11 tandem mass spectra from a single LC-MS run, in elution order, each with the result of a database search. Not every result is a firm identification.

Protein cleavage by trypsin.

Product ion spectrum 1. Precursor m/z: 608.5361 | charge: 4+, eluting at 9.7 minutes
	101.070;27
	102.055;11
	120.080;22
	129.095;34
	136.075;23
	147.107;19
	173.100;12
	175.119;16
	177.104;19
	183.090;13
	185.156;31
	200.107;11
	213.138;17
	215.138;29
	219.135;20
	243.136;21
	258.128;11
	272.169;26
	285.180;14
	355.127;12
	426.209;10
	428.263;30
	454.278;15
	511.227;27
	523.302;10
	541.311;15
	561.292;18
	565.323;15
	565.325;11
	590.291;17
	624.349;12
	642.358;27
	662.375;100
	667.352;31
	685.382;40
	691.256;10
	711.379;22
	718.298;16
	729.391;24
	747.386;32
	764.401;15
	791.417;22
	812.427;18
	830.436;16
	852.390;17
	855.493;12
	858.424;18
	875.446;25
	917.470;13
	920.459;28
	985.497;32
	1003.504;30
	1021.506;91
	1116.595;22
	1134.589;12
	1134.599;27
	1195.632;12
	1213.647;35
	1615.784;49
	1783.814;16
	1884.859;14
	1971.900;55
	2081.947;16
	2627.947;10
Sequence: RPSLSTSTSNDMM[+15.9949]VDEPHGVPR at M+2, weak; alternatively RPSLSTSTSNDM[+15.9949]MVDEPHGVPR at M+2, weak
Same sequence; the site is what is uncertain.
Interpreted peaks, assuming the first:
mz,ion
175.119,y1
272.169,y2
428.263,y4
565.323,y5
662.375,y6
791.417,y7
454.278,b4
541.311,b5
642.358,b6
729.391,b7
830.436,b8
917.470,b9
523.302,b5-H2O
624.349,b6-H2O
711.379,b7-H2O
812.427,b8-H2O
102.055,Imm-E

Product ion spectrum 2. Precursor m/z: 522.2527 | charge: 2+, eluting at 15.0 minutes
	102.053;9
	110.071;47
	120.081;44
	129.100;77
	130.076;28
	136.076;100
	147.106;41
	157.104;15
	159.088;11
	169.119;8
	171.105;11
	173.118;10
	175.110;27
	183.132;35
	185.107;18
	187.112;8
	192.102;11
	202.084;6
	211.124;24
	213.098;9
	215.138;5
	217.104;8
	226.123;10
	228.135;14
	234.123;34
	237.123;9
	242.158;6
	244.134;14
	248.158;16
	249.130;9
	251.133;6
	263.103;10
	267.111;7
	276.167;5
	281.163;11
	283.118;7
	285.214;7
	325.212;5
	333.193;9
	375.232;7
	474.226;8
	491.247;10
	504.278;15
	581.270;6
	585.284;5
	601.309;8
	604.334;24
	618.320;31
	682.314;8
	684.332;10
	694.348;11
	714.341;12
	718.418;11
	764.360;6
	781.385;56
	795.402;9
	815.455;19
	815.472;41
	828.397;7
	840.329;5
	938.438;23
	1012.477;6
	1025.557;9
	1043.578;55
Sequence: NFYNEVTR at M+1, strong
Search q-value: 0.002 | Order taken from the database: N1-F2, T7-R8
Interpreted peaks:
mz,ion
276.167,y2
375.232,y3
504.278,y4
618.320,y5
781.385,y6
764.360,y6-NH3
234.123,a2
120.081,Imm-F
136.076,Imm-Y

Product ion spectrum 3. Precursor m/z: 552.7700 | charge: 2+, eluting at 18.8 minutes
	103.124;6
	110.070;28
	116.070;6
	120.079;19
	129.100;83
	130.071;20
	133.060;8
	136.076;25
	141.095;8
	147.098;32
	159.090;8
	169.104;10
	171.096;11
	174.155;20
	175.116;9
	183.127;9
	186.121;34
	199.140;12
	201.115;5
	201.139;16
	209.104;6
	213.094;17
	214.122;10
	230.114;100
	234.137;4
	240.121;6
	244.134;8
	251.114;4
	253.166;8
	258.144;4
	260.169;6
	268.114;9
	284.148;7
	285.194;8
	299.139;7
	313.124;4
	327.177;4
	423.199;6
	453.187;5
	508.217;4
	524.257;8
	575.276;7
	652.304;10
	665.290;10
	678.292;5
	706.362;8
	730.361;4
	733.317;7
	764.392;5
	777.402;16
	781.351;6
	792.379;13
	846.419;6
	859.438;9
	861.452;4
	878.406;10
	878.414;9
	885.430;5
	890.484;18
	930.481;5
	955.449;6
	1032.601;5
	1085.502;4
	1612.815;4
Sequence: STQYNAPLPN, weak
Interpreted peaks:
mz,ion
133.060,y1
230.114,y2
665.290,b6
299.139,b3-H2O
955.449,b9-NH3
136.076,Imm-Y

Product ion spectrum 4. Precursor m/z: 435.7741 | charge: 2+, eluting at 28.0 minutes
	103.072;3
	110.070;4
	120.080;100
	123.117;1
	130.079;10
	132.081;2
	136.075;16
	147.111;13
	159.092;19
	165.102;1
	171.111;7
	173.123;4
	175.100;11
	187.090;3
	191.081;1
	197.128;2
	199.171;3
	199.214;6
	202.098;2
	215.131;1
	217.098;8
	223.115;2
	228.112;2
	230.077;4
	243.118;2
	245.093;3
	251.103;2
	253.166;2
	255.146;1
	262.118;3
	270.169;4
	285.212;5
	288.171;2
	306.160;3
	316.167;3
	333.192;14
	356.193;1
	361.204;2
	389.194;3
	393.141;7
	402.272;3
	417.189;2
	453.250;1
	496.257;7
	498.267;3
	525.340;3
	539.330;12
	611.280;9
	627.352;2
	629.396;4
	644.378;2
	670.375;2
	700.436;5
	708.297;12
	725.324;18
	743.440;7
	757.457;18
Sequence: LGANLAAIK, strong
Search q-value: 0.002 | Order taken from the database: A6-I8
Interpreted peaks:
mz,ion
147.111,y1
402.272,y4
629.396,y6
700.436,y7
757.457,y8
171.111,b2
356.193,b4

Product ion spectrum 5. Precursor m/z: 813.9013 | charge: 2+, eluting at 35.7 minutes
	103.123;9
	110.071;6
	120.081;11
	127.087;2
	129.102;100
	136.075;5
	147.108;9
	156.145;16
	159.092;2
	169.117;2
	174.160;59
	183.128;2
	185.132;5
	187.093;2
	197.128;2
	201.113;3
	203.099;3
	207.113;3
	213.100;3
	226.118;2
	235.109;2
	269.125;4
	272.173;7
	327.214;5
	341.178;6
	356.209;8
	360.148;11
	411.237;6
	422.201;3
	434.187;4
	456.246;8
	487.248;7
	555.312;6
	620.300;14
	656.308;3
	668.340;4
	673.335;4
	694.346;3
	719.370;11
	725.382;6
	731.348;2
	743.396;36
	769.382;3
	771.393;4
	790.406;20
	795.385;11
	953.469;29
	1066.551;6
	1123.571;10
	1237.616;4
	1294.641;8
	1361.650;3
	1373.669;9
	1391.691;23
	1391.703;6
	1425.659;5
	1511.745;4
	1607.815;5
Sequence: FSPGNGLYAVSVGSDR at M+1, very strong
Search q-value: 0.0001 | Order taken from the database: F1-S2, S11-R16
Interpreted peaks:
mz,ion
620.300,y6
719.370,y7
790.406,y8
953.469,y9
1066.551,y10
1123.571,y11
1237.616,y12
1294.641,y13
1391.691,y14
235.109,b2
673.335,b7
360.148,y3-NH3
1373.669,y14-H2O
731.348,y15-NH3++
656.308,b7-NH3
207.113,a2
269.125,PGN internal
120.081,Imm-F
136.075,Imm-Y

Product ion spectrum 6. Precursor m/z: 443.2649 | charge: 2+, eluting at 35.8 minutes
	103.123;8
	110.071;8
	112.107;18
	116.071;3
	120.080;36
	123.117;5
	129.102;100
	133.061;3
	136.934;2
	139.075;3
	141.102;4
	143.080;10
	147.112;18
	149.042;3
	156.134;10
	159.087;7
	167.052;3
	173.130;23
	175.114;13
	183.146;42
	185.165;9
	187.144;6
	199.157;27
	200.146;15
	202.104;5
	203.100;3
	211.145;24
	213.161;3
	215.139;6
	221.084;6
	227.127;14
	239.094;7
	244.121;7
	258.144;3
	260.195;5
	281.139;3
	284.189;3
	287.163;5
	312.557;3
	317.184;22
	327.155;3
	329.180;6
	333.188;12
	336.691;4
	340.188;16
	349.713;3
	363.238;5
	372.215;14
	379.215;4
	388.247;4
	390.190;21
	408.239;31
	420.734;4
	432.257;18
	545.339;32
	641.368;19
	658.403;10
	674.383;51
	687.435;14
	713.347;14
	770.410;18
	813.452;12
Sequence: IPELERK at M+1, moderate
Interpreted peaks:
mz,ion
147.112,y1
432.257,y3
545.339,y4
674.383,y5
211.145,b2
340.188,b3
129.102,y1-H2O
329.180,y5-NH3++
183.146,a2

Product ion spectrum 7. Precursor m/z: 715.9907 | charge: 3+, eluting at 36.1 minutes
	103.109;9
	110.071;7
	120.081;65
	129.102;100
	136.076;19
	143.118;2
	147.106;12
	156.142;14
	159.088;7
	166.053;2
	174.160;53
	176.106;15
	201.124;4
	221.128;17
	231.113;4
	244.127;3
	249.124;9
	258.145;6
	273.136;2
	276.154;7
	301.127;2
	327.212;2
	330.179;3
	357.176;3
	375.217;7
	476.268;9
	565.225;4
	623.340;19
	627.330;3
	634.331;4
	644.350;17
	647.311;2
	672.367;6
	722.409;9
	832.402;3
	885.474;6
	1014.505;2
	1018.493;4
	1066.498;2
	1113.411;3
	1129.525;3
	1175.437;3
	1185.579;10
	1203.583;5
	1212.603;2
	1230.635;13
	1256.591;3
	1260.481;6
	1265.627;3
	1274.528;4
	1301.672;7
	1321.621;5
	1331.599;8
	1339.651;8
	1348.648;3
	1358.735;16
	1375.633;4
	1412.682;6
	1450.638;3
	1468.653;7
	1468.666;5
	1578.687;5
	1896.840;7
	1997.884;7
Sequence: FTNWQHSDDEYVFTVEK at M+1, very strong
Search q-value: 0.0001 | Order taken from the database: N3-Q5, S7-D8, E16-K17
Interpreted peaks:
mz,ion
276.154,y2
375.217,y3
476.268,y4
623.340,y5
722.409,y6
885.474,y7
1014.505,y8
1129.525,y9
1331.599,y11
1468.666,y12
1896.840,y15
1997.884,y16
249.124,b2
1260.481,b10
129.102,y1-H2O
258.145,y2-H2O
1450.638,y12-H2O
1578.687,y13-H2O
231.113,b2-H2O
221.128,a2
110.071,Imm-H
120.081,Imm-F
136.076,Imm-Y

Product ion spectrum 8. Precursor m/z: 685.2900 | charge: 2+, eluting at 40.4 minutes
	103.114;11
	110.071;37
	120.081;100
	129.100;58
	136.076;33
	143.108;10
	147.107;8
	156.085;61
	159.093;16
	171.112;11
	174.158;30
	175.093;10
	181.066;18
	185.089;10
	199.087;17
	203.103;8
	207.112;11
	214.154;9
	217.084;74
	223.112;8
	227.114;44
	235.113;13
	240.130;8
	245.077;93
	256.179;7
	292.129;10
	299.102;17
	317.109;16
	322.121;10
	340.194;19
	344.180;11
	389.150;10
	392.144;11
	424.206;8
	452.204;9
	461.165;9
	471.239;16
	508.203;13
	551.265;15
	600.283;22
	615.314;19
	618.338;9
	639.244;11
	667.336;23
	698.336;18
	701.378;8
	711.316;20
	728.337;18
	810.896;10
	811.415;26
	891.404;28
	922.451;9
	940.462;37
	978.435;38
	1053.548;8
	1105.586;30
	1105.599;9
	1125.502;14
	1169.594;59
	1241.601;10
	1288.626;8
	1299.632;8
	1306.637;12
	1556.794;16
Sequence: DEFSYQEMIAH, very strong
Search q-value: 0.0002 | Order taken from the database: D1-E2, A10-H11
Interpreted peaks:
mz,ion
227.114,y2
340.194,y3
471.239,y4
600.283,y5
728.337,y6
891.404,y7
978.435,y8
1125.502,y9
245.077,b2
392.144,b3
711.316,y6-NH3
461.165,b4-H2O
217.084,a2
292.129,YQ internal
389.150,QEM internal
508.203,SYQE internal
110.071,Imm-H
120.081,Imm-F
136.076,Imm-Y

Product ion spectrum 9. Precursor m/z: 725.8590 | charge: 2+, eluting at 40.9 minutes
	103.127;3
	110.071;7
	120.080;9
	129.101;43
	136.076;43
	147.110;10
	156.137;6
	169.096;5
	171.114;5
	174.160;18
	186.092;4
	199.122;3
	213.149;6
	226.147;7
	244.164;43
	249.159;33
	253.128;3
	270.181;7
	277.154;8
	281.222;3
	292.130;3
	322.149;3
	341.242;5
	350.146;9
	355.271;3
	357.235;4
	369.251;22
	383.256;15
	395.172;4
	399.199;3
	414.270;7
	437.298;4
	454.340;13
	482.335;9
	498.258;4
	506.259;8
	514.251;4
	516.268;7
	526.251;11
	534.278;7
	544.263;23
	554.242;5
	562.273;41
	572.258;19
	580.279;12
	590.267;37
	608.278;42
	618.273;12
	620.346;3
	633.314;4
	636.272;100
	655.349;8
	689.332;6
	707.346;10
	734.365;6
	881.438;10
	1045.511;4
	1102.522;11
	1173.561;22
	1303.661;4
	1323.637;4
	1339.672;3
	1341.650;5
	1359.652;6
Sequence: YIAGYFDINTSGK at M+2, weak
Interpreted peaks:
mz,ion
506.259,y5
734.365,y7
881.438,y8
277.154,b2
129.101,y1-H2O
249.159,a2
120.080,Imm-F
136.076,Imm-Y

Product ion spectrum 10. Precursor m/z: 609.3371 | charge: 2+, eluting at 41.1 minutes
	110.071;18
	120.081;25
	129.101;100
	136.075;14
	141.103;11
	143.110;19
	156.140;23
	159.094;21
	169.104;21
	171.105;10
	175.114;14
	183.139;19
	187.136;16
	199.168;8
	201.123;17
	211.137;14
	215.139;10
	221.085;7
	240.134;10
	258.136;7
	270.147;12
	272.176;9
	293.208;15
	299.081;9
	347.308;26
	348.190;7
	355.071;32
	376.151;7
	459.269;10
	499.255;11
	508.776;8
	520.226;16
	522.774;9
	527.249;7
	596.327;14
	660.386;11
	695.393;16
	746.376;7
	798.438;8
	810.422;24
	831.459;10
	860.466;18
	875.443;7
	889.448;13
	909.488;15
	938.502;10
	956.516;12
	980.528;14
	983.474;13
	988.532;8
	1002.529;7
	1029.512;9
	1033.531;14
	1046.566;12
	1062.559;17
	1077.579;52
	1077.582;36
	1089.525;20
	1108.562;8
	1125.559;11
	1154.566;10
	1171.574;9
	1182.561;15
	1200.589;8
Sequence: LTINQWISNK at M+1, weak
Interpreted peaks:
mz,ion
348.190,y3
889.448,y7
1002.529,y8
215.139,b2
956.516,b8
129.101,y1-H2O
938.502,b8-H2O
159.094,Imm-W

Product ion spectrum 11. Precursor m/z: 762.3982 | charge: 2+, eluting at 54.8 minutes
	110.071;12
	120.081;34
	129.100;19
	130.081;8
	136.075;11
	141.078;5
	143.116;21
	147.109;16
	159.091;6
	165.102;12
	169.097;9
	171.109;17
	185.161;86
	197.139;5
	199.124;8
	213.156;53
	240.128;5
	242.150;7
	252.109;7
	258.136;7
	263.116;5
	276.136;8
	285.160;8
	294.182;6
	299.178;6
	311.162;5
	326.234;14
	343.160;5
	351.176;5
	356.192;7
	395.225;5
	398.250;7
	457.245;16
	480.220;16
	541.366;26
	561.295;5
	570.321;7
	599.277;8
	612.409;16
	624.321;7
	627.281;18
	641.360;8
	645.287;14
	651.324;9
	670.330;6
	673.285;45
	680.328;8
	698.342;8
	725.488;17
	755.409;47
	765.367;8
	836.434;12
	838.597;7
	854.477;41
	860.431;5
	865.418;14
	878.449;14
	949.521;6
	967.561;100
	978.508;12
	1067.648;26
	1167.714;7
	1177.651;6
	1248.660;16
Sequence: FQADLIHYFIEK, weak
Interpreted peaks:
mz,ion
836.434,y6
949.521,y7
276.136,b2
1248.660,b10
680.328,b11-H2O++
110.071,Imm-H
120.081,Imm-F
136.075,Imm-Y